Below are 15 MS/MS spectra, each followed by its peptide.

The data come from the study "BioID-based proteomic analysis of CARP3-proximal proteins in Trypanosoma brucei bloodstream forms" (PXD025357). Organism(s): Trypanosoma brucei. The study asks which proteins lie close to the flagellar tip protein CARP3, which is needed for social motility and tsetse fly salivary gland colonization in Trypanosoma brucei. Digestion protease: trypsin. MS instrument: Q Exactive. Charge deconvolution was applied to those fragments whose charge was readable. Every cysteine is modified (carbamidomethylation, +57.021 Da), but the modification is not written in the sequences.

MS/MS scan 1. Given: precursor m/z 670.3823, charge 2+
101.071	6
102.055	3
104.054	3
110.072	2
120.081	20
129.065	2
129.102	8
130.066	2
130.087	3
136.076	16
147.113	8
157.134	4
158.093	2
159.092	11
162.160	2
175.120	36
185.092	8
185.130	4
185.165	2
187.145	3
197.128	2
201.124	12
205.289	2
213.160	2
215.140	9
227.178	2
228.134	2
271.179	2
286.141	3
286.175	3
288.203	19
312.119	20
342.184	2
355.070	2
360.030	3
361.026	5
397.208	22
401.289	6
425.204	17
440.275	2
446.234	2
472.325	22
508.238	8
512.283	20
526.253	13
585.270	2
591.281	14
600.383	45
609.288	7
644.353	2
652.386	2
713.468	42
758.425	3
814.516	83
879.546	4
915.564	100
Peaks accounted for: {"y1 +R": 175.120, "y2 +L": 288.203, "y3 +L": 401.289, "y4 +A": 472.325, "y5 +Q": 600.383, "y6 +L": 713.468, "y7 +T": 814.516, "y8 +T": 915.564, "b3 +(-17.03)-QEA": 312.119, "b4 +L": 425.204, "b5 +T": 526.253, "y1-NH3": 158.093, "y2-NH3": 271.179, "b5-H2O": 508.238, "b6-H2O": 609.288, "a4": 397.208, "int AL-CO": 157.134, "int AL": 185.130, "int LT-CO": 187.145, "int LT-H2O": 197.128, "int LT": 215.140, "int LL": 227.178, "int ALT": 286.175, "Imm-Q": 101.071, "Imm-E": 102.055}
Hits:
1. (-17.03)-QEALTTLQALLR | high, 99%

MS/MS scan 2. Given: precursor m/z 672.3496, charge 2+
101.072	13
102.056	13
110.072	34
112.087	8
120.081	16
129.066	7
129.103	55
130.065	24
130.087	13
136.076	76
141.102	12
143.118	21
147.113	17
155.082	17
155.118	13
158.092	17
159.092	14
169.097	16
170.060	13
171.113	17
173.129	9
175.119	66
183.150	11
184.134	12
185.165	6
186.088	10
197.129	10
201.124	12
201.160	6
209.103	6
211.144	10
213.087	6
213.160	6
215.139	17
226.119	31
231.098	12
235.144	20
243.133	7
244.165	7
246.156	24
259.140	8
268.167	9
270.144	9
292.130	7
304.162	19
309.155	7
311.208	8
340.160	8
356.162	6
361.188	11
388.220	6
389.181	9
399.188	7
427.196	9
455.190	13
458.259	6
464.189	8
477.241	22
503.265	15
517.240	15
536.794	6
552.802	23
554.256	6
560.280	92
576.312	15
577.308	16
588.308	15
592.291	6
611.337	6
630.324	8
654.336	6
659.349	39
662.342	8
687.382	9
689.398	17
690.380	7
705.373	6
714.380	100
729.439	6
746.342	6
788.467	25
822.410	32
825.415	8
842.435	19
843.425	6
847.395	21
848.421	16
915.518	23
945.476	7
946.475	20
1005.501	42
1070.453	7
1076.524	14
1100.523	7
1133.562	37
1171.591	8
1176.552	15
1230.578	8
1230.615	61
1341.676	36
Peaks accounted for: {"y1 +R": 175.119, "y2 +E": 304.162, "y6": 714.380, "y7 +Q": 842.435, "y8 +Y": 1005.501, "y10 +GA": 1133.562, "y11 +P": 1230.615, "b2 +LP": 211.144, "b3 +G": 268.167, "b6 +AYQ": 630.324, "y1-NH3": 158.092, "y7-NH3": 825.415, "a2": 183.150, "int PGA": 226.119, "int GAY": 292.130, "int YQP": 389.181, "int PGAYQ": 517.240, "Imm-Q": 101.072, "Imm-E": 102.056, "Imm-R-NH3": 112.087, "Imm-Y": 136.076}
Hits:
1. LPGAYQPAIEER | high, 99%

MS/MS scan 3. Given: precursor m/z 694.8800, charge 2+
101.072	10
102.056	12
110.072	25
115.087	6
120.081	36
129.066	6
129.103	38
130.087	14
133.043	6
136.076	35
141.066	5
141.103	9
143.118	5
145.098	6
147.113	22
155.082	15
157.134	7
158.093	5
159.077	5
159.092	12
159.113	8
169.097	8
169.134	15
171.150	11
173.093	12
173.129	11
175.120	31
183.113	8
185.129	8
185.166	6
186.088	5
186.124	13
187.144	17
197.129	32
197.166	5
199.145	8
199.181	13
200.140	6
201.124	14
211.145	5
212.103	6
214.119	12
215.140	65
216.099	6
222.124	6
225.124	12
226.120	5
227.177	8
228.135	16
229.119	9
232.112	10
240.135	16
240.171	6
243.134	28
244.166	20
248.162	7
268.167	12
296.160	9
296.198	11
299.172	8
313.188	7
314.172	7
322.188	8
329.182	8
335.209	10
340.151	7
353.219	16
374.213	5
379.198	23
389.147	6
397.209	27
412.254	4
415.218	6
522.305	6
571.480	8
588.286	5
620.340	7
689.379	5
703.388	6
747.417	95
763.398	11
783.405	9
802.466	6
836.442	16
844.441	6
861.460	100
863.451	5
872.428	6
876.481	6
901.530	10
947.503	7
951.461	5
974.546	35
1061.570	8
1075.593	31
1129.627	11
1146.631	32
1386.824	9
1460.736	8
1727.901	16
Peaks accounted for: {"y1 +R": 175.120, "y2 +F": 322.188, "y4 +SI": 522.305, "y6 +PQ": 747.417, "y6(2+)": 374.213, "y7 +N": 861.460, "y8 +I": 974.546, "y9 +T": 1075.593, "y10 +A": 1146.631, "b2 +EL": 243.134, "b3 +A": 314.172, "b4 +T": 415.218, "y1-NH3": 158.093, "y7-NH3": 844.441, "b2-H2O": 225.124, "b3-H2O": 296.160, "b4-H2O": 397.209, "a1": 102.056, "a2": 215.140, "int TIN": 329.182, "Imm-Q": 101.072, "Imm-F": 120.081}
Hits:
1. ELATINPQSIFR | high, 99%

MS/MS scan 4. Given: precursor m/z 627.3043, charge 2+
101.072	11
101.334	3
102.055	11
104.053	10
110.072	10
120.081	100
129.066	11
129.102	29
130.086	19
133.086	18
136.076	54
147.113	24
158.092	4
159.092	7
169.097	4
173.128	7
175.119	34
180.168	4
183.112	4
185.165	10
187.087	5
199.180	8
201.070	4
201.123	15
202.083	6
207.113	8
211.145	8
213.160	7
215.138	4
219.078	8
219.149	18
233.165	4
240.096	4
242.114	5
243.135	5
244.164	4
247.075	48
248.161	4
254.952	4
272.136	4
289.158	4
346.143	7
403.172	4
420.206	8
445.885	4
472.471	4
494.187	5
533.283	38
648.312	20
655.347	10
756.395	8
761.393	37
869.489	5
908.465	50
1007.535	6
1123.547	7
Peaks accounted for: {"y1 +R": 175.119, "y2 +N": 289.158, "y3 +M": 420.206, "y4 +I": 533.283, "y5 +D": 648.312, "y6 +L": 761.393, "y7 +F": 908.465, "y8 +V": 1007.535, "b2 +MD": 247.075, "b3 +V": 346.143, "y1-NH3": 158.092, "y2-NH3": 272.136, "y3-NH3": 403.172, "a2": 219.078, "Imm-M": 104.053, "Imm-F": 120.081}
Hits:
1. MDVFLDIMNR | high, 99%

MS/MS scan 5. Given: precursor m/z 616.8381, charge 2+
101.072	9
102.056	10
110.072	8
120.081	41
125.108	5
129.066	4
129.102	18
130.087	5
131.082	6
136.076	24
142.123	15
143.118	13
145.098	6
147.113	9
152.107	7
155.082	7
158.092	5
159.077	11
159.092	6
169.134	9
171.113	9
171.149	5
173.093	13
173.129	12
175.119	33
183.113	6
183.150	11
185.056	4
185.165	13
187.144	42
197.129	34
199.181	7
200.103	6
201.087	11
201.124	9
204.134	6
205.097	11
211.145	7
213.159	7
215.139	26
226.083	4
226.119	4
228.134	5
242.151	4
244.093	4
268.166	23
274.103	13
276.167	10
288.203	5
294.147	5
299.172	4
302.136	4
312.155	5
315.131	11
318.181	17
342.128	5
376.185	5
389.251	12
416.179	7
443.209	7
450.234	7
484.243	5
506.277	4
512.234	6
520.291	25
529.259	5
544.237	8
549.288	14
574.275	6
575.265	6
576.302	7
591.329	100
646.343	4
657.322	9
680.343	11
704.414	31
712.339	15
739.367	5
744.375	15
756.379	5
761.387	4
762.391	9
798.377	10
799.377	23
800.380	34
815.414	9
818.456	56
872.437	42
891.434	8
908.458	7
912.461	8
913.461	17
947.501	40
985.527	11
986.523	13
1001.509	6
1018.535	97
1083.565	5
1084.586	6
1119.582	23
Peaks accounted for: {"y1 +R": 175.119, "y2 +T": 276.167, "y3 +L": 389.251, "y4 +M": 520.291, "y5 +A": 591.329, "y6 +I": 704.414, "y7 +N": 818.456, "y8 +E": 947.501, "y9 +A": 1018.535, "y10 +T": 1119.582, "b2 +LT": 215.139, "b5 +AEN": 529.259, "y1-NH3": 158.092, "y9-NH3": 1001.509, "b2-H2O": 197.129, "b3-H2O": 268.166, "b5-NH3": 512.234, "a2": 187.144, "int TA-CO": 145.098, "int TA-H2O": 155.082, "int TA": 173.093, "int AE": 201.087, "int EN-H2O": 226.083, "int NI": 228.134, "int EN": 244.093, "int NIA": 299.172, "int TAE": 302.136, "int AEN": 315.131, "int TAEN": 416.179, "Imm-E": 102.056}
Hits:
1. LTAENIAMLTR | high, 99%

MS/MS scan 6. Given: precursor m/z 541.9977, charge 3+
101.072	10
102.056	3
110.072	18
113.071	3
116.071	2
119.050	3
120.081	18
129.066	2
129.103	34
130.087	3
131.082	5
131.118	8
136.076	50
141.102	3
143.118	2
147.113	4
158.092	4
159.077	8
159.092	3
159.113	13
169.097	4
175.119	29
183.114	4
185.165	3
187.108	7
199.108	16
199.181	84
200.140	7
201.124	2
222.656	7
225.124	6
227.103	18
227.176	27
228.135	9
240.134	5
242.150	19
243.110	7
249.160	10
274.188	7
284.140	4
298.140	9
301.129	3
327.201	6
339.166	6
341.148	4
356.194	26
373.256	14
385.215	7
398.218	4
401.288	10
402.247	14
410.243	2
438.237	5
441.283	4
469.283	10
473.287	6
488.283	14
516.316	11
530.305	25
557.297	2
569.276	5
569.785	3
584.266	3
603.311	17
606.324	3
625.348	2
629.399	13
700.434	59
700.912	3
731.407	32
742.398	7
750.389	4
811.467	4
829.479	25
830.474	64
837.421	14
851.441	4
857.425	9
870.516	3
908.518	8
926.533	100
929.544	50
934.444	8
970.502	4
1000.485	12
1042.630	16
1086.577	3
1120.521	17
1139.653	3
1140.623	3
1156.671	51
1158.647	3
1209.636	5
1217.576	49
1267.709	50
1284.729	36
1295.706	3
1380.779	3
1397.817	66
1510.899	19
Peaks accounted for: {"y1 +R": 175.119, "y2 +V": 274.188, "y3 +V": 373.256, "y4 +D": 488.283, "y5 +D": 603.311, "y6 +K": 731.407, "y7 +V": 830.474, "y8 +V": 929.544, "y9 +L": 1042.630, "y10 +N": 1156.671, "y11 +Q": 1284.729, "y12 +I": 1397.817, "y13 +I": 1510.899, "b2 +II": 227.176, "y1-NH3": 158.092, "y10-NH3": 1139.653, "y11-NH3": 1267.709, "y12-NH3": 1380.779, "a2": 199.181, "int NL-CO": 200.140, "int NL": 228.135, "int IQ": 242.150, "int QN": 243.110, "int NLV": 327.201, "int IQN": 356.194, "Imm-Q": 101.072}
Hits:
1. IIIQNLVVKDDVVR | high, 99%

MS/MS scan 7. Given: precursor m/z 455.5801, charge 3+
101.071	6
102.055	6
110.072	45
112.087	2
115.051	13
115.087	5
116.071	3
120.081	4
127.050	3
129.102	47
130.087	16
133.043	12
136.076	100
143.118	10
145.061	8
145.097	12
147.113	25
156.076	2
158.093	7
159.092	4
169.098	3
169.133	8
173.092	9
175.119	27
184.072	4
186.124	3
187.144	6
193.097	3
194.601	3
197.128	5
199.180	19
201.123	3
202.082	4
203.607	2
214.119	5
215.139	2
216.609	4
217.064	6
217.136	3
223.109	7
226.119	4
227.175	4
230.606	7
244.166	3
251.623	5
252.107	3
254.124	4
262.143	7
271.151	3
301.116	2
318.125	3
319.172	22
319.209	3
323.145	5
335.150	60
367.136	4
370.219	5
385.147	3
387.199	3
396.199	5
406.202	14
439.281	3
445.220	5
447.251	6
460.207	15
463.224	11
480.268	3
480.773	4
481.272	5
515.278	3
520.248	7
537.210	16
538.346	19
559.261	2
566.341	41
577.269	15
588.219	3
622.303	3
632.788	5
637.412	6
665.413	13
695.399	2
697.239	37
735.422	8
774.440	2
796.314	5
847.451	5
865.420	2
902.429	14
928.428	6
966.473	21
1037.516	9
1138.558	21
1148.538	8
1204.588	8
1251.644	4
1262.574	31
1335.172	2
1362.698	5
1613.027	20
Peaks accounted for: {"y1 +K": 147.113, "y6": 622.303, "y8 +DK": 865.420, "y9 +T": 966.473, "y10 +A": 1037.516, "y11 +T": 1138.558, "y12 +L": 1251.644, "b2 +LL": 227.175, "y1-H2O": 129.102, "y1-NH3": 130.087, "y2-NH3(2+)": 116.071, "a2": 199.180, "Imm-E": 102.055}
Hits:
1. LLTATDKESTGTK | fairly high, 90%

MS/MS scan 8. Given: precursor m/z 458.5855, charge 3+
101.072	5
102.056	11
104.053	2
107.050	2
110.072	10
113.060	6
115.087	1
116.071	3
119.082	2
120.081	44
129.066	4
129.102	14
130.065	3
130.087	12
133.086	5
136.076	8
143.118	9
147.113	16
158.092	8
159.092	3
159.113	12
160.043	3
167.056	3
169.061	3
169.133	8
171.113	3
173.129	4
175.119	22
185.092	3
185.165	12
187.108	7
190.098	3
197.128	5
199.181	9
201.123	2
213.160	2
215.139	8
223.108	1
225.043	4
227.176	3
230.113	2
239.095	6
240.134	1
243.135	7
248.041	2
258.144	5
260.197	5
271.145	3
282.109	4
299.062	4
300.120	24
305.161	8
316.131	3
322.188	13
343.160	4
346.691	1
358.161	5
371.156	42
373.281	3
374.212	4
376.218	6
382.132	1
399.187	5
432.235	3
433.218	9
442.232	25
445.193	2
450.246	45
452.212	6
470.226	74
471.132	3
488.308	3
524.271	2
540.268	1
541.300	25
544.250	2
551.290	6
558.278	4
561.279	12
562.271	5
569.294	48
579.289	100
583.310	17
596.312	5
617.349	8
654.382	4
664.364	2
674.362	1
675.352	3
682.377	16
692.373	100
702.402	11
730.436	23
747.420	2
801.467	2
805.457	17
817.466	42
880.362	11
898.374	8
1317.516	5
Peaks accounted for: {"y1 +R": 175.119, "y2 +F": 322.188, "y3 +Q": 450.246, "y4 +E": 579.289, "y5 +L": 692.373, "y5(2+)": 346.691, "y6 +I": 805.457, "b2 +VP": 197.128, "b4 +SD": 399.187, "b5 +A": 470.226, "b6 +V": 569.294, "b7 +I": 682.377, "y1-NH3": 158.092, "y2-NH3": 305.161, "y3-H2O": 432.235, "y3-NH3": 433.218, "y4-H2O": 561.279, "y5-H2O": 674.362, "y5-NH3": 675.352, "b5-H2O": 452.212, "b7-H2O": 664.364, "a2": 169.133, "a5": 442.232, "a6": 541.300, "a7": 654.382, "int AV-CO": 143.118, "int AV": 171.113, "int PS": 185.092, "int VI-CO": 185.165, "int IL-CO": 199.181, "int VI": 213.160, "int LE-CO": 215.139, "int IL": 227.176, "int LE": 243.135, "int PSD-H2O": 282.109, "int PSD": 300.120, "int PSDA": 371.156, "int PSDAVI": 583.310, "Imm-Q": 101.072, "Imm-E": 102.056, "Imm-F": 120.081}
Hits:
1. VPSDAVILEQFR | high, 99%

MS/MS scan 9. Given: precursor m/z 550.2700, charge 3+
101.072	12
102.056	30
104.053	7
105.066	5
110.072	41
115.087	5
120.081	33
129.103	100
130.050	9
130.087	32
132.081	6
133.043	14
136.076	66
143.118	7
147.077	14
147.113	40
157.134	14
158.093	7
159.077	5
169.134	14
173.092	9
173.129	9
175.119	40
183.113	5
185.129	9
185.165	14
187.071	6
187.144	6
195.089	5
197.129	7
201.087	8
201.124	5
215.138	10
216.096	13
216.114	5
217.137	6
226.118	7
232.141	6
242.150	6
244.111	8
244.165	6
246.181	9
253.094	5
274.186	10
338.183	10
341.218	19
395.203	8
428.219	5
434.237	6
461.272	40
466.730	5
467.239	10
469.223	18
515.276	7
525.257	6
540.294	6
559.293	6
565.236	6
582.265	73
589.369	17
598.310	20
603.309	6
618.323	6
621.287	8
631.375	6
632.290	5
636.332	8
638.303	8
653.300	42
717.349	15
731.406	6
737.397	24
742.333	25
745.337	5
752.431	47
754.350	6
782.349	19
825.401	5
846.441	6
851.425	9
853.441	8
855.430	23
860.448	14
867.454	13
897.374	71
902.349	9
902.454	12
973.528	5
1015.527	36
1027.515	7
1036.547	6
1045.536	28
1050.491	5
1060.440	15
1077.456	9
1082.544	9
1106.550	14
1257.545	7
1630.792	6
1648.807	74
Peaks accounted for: {"y1 +K": 147.113, "y2 +V": 246.181, "y4 +SQ": 461.272, "y5 +K": 589.369, "y6 +Y": 752.431, "y7 +D": 867.454, "y7(2+)": 434.237, "b3 +RYF": 467.239, "b4 +D": 582.265, "b5 +A": 653.300, "b6 +E": 782.349, "b7 +D": 897.374, "b8 +Y": 1060.440, "y1-H2O": 129.103, "y1-NH3": 130.087, "b4-NH3": 565.236, "b10-H2O": 1257.545, "a6": 754.350, "prec": 1648.807, "Imm-Q": 101.072, "Imm-E": 102.056, "Imm-F": 120.081, "Imm-Y": 136.076}
Hits:
1. RYFDAEDYKSQVK | high, 99%

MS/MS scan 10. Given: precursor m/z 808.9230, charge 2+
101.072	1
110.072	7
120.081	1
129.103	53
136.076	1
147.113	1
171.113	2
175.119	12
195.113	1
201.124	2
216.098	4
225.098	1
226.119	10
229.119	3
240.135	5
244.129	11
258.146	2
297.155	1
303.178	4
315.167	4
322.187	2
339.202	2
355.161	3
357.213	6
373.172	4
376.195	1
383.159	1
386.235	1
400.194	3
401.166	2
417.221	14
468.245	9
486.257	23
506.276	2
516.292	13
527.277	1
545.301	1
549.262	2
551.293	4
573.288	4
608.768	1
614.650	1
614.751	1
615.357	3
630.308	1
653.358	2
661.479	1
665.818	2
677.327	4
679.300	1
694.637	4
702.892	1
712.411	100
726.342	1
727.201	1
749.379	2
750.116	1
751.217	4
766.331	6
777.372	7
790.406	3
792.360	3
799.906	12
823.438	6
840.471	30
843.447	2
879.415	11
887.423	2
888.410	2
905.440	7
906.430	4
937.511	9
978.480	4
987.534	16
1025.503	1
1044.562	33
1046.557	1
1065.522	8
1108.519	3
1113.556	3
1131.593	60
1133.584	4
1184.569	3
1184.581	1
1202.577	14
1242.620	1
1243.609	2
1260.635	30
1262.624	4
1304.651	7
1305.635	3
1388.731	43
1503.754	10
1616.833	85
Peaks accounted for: {"y1 +R": 175.119, "y2 +Q": 303.178, "y3 +N": 417.221, "y4 +V": 516.292, "y5 +V": 615.357, "y6 +P": 712.411, "y7 +Q": 840.471, "y8 +F": 987.534, "y9 +G": 1044.562, "y10 +S": 1131.593, "y11 +E": 1260.635, "y12 +K": 1388.731, "y13 +D": 1503.754, "b2 +ID": 229.119, "b3 +K": 357.213, "b4 +E": 486.257, "b5 +S": 573.288, "b6 +G": 630.308, "b7 +F": 777.372, "b8 +Q": 905.440, "y3-NH3": 400.194, "y7-NH3": 823.438, "y11-H2O": 1242.620, "y11-NH3": 1243.609, "b3-H2O": 339.202, "b4-H2O": 468.245, "b8-H2O": 887.423, "b8-NH3": 888.410, "a2": 201.124, "a7": 749.379, "prec": 1616.833, "int QP": 226.119, "int KE-H2O": 240.135, "int DK": 244.129, "int KE": 258.146, "int DKE-H2O": 355.161, "int DKE": 373.172, "Imm-Q": 101.072, "Imm-F": 120.081}
Hits:
1. IDKESGFQPVVNQR | high, 99%

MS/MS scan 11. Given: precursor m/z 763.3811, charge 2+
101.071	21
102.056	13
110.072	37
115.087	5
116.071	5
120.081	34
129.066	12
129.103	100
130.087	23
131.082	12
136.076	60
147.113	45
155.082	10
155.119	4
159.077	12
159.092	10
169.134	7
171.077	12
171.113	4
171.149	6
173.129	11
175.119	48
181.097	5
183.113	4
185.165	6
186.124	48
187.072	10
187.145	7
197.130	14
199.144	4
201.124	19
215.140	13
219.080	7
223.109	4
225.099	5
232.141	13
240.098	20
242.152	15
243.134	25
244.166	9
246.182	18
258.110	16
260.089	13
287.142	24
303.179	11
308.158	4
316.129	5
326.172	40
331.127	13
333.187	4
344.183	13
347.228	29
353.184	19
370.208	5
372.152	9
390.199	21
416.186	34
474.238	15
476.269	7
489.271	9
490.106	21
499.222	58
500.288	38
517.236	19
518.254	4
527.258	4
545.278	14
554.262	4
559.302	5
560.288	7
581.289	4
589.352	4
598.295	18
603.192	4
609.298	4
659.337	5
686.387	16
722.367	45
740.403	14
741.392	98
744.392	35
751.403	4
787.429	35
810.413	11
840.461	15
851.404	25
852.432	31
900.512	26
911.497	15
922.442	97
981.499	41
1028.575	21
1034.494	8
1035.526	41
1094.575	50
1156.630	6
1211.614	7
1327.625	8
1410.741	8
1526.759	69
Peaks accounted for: {"y1 +K": 147.113, "y4 +GGE": 390.199, "y5 +V": 489.271, "y7 +YV": 751.403, "y9 +ET": 981.499, "y10 +I": 1094.575, "y13 +MGK": 1410.741, "b5": 545.278, "y1-H2O": 129.103, "y1-NH3": 130.087, "b5-H2O": 527.258, "a2": 219.080, "Imm-E": 102.056, "Imm-Y": 136.076}
Hits:
1. DMGKIETYVVGGEK | high, 99%

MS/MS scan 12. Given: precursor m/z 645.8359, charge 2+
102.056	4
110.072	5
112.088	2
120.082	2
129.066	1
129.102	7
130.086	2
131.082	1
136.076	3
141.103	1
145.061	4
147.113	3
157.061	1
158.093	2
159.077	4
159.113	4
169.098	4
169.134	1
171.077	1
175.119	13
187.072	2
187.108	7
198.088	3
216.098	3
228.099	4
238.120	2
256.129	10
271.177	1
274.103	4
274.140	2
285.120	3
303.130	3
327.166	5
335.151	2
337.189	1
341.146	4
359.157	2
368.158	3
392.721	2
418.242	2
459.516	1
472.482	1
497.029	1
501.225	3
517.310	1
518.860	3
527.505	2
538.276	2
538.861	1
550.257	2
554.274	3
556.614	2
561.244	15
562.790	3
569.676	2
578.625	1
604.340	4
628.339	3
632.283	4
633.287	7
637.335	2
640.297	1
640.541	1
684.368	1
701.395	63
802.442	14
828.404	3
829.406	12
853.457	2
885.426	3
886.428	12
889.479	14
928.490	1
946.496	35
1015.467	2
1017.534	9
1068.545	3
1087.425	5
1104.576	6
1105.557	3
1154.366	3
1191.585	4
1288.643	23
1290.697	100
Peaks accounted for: {"y1 +R": 175.119, "y4 +TAA": 418.242, "y5 +V": 517.310, "y6 +S": 604.340, "y7 +P": 701.395, "y8 +T": 802.442, "y9 +S": 889.479, "y10 +G": 946.496, "y11 +A": 1017.534, "y12 +S": 1104.576, "b2 +VS": 187.108, "b3 +S": 274.140, "y1-NH3": 158.093, "y7-NH3": 684.368, "y8-H2O(2+)": 392.721, "y10-H2O": 928.490, "b2-H2O": 169.098, "b3-H2O": 256.129, "b4-H2O": 327.166, "a2": 159.113, "int SAG-H2O": 198.088, "int SAG": 216.098, "int SSAG": 303.130, "Imm-R-NH3": 112.088}
Hits:
1. VSSAGSTPSVTAAR | high, 99%

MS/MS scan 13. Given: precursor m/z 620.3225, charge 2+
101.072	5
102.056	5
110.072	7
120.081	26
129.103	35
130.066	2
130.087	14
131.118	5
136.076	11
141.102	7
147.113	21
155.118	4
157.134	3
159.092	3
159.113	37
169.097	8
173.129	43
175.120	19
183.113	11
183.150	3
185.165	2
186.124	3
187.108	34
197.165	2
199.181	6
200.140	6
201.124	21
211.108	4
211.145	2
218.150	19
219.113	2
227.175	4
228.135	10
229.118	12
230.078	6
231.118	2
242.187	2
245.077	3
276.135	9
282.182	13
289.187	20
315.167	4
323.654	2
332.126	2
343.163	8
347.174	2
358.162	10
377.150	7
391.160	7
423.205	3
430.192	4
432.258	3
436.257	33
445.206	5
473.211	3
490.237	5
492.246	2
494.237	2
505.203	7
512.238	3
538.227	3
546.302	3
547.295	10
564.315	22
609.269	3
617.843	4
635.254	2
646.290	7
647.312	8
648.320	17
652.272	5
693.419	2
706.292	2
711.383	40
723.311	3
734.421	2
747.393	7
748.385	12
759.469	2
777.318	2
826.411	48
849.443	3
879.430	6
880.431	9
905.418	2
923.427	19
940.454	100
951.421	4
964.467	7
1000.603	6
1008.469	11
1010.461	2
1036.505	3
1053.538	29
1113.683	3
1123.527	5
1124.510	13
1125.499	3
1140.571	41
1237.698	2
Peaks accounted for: {"y1 +K": 147.113, "y2 +A": 218.150, "y3 +A": 289.187, "y4 +F": 436.257, "y5 +Q": 564.315, "y6 +F": 711.383, "y7 +D": 826.411, "y8 +N": 940.454, "y9 +L": 1053.538, "y10 +S": 1140.571, "b2 +VS": 187.108, "y1-H2O": 129.103, "y1-NH3": 130.087, "y2-H2O": 200.140, "y2-NH3": 201.124, "y8-NH3": 923.427, "y9-NH3": 1036.505, "b2-H2O": 169.097, "b3-H2O": 282.182, "b5-NH3": 512.238, "a2": 159.113, "int FA": 219.113, "int LN": 228.135, "int ND": 230.078, "int FQ": 276.135, "int SLN": 315.167, "int LND": 343.163, "int QFA": 347.174, "int DFQ": 391.160, "int FQF": 423.205, "int SLND": 430.192, "int FQFA": 494.237, "int NDFQ": 505.203, "int DFQF": 538.227, "Imm-Q": 101.072, "Imm-F": 120.081}
Hits:
1. VSLNDFQFAAK | high, 99%

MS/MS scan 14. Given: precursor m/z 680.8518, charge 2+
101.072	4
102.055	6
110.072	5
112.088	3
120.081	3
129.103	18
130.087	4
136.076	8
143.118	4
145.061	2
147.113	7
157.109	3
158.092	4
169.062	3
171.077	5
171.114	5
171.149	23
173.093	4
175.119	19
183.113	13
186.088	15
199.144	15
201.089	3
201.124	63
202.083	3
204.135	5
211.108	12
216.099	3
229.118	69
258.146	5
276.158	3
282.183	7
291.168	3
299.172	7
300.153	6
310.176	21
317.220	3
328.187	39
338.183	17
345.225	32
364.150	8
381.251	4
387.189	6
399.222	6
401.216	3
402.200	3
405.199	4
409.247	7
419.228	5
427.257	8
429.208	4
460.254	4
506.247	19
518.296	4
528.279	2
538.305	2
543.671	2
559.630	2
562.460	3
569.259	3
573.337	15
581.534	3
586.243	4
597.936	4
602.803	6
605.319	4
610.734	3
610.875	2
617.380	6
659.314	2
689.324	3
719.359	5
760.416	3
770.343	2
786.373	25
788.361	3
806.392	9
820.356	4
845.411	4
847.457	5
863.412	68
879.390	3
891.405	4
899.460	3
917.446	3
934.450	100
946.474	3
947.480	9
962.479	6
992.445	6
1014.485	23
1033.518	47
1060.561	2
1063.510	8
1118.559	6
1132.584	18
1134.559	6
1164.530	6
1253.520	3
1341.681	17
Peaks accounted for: {"y1 +K": 147.113, "y2 +E": 276.158, "y3 +E": 405.199, "y4 +T": 506.247, "y5 +V": 605.319, "y6 +N": 719.359, "y7 +S": 806.392, "y8 +G": 863.412, "y9 +A": 934.450, "y10 +V": 1033.518, "y11 +V": 1132.584, "b2 +EV": 229.118, "b3 +V": 328.187, "b4 +V": 427.257, "y1-H2O": 129.103, "y1-NH3": 130.087, "y2-H2O": 258.146, "y3-H2O": 387.189, "b2-H2O": 211.108, "b3-H2O": 310.176, "b4-H2O": 409.247, "a1": 102.055, "a2": 201.124, "int VA-CO": 143.118, "int GS": 145.061, "int VA": 171.114, "int VV-CO": 171.149, "int VV": 199.144, "int SN": 202.083, "int AGS": 216.099, "int SNVT": 402.200}
Hits:
1. EVVVAGSNVTEEK | high, 99%

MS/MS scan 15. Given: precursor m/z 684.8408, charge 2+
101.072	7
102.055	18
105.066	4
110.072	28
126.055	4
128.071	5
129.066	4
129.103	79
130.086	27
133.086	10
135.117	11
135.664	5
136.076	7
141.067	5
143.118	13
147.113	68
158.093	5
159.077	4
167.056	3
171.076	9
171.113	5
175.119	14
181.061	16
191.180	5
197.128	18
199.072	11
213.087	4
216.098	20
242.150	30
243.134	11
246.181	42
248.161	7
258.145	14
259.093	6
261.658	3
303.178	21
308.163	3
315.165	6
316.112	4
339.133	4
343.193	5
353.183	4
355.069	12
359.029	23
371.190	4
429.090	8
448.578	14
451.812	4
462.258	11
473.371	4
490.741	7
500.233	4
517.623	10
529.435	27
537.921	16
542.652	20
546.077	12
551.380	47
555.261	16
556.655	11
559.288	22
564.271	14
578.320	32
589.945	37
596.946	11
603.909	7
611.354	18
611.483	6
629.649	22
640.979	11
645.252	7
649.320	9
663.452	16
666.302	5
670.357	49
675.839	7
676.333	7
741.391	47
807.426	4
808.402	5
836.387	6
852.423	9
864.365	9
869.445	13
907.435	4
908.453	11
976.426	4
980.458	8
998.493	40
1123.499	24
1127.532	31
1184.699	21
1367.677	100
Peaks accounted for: {"y1 +K": 147.113, "y2 +V": 246.181, "y4 +SE": 462.258, "y6 +HA": 670.357, "y7 +A": 741.391, "y8 +Q": 869.445, "y9 +E": 998.493, "y10 +E": 1127.532, "y10(2+)": 564.271, "y12(2+) +GL": 649.320, "b2 +AG": 129.066, "b3 +L": 242.150, "b4 +E": 371.190, "b5 +E": 500.233, "b8 +QAH": 836.387, "b9 +A": 907.435, "b11 +SE": 1123.499, "y1-H2O": 129.103, "y1-NH3": 130.086, "y8-NH3": 852.423, "y9-H2O(2+)": 490.741, "y10-H2O(2+)": 555.261, "b4-H2O": 353.183, "a2": 101.072, "prec-H2O(2+)": 675.839, "prec-NH3(2+)": 676.333, "Imm-E": 102.055, "Imm-H": 110.072}
Hits:
1. AGLEEQAHASEVK | high, 99%